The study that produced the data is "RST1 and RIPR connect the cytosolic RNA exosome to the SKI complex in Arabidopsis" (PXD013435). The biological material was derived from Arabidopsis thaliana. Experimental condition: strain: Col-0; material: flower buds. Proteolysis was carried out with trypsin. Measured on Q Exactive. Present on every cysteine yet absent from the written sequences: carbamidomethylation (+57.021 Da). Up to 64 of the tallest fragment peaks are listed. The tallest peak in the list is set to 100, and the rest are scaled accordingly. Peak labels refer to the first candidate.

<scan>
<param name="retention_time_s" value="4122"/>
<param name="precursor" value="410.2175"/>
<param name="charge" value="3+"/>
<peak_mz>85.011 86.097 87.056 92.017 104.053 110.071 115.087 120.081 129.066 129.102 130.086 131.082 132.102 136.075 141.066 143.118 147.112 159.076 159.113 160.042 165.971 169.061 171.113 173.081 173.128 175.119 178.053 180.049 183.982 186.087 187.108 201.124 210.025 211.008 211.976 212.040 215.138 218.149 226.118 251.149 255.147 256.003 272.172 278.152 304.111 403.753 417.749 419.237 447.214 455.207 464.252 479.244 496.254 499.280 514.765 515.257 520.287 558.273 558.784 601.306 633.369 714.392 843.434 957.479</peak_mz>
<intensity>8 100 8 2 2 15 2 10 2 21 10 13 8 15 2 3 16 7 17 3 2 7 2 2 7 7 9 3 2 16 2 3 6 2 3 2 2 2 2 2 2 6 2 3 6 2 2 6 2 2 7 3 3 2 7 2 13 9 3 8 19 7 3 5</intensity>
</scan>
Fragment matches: 147.11 is y1 | 278.15 is y2 | 464.25 is y4 | 601.31 is y5 | 714.39 is y6 | 843.43 is y7 | 957.48 is y8 | 479.24 is y8++ | 514.77 is y9++ | 558.27 is y10++ | 201.12 is b2 | 129.10 is y1-H2O | 130.09 is y1-NH3 | 173.13 is a2 | 131.08 is int SA-CO | 141.07 is int SA-H2O | 159.08 is int SA | 159.11 is int SV-CO | 186.09 is int AN | 187.11 is int SV | 251.15 is int LH | 455.21 is int HSVM | 86.10 is immonium L/I | 87.06 is immonium N | 104.05 is immonium M | 110.07 is immonium H
Candidates, best first:
  ISANELHSVMK, probability 0.99
PTMs: none
Chemical formula: C52H89N15O17S
Precursor mass error: +2.0 ppm
Backbone bonds with an ion: 9 of 10
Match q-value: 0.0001
Precursor neutral mass: 1227.631 Da
Order not fixed by the main ion series: S8-V9